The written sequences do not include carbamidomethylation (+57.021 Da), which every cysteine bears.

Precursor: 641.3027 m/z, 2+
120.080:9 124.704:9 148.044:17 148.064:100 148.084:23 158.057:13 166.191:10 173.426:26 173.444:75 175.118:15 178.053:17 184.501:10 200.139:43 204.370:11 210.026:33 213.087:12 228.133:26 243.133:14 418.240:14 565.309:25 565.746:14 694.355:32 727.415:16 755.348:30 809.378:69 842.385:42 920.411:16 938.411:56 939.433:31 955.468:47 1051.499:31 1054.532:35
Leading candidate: ETLEDEFSGVR (firm, 99%)
Molecular formula: C54H84N14O22; Calculated monoisotopic mass: 1280.5885 Da; Precursor mass error: +1.9 ppm; Backbone bonds with an ion: 7 of 10; Protein match: Tubby-related protein 2 (Tulp2, P46686); Taxon: Mus musculus
Labelled peaks:
  120.080 F immonium
  175.118 y1
  213.087 b2-H2O
  418.240 y4
  565.309 y5
  694.355 y6
  809.378 y7
  920.411 y8-H2O
  938.411 y8
  1051.499 y9
Probable second peptide in the scan: NIVLSGGSTMFR (2+, m/z 641.34): b2 228.133, y7 755.348, y8 842.385, y9 955.468, y10 1054.532

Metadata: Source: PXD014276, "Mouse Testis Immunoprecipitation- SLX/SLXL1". Sample species: Mus musculus. Cleavage enzyme: trypsin. These are HCD spectra.